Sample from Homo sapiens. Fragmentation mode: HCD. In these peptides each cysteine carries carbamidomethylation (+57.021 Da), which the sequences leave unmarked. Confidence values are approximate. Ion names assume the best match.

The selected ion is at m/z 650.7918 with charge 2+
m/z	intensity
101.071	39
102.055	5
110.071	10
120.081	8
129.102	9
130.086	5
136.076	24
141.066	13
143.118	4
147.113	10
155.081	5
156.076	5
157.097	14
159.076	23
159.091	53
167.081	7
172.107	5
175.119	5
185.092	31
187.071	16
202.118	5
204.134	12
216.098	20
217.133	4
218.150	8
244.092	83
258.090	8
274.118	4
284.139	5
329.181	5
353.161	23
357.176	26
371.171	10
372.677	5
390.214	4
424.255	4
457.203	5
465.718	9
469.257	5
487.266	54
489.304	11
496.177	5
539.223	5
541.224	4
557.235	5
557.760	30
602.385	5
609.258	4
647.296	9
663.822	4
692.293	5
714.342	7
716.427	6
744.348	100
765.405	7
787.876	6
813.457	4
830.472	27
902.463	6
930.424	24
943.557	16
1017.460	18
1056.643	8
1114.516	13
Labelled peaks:
147.113	y1+ +K
204.134	y2+ +G
390.214	y3+ +W
487.266	y4+ +P
647.296	y5+ +C
744.348	y6+ +P
372.677	y6++
930.424	y7+ +W
465.718	y7++
1017.460	y8+ +S
1114.516	y9+ +P
557.760	y9++
187.071	b2+ +GE
557.235	b5+ +PSW
129.102	y1-H2O+
130.086	y1-NH3+
469.257	y4-H2O+
457.203	y7-NH3++
539.223	b5-H2O+
159.076	a2+
157.097	int(PS-CO)
167.081	int(PS-H2O)
185.092	int(PS)
258.090	int(PC)
274.118	int(SW)
284.139	int(WP)
353.161	int(PSW-H2O)
371.171	int(PSW)
541.224	int(WPCP)
102.055	imm. E
159.091	imm. W
Proposed sequence: GEPSWPCPWGK, almost certain, 99%
Mods: only the fixed ones; Theoretical neutral mass: 1299.5706 Da; Mass error: -1.2 ppm; Share of listed intensity explained: 57%; Species: Homo sapiens; Residues the ladder does not order: G1-E2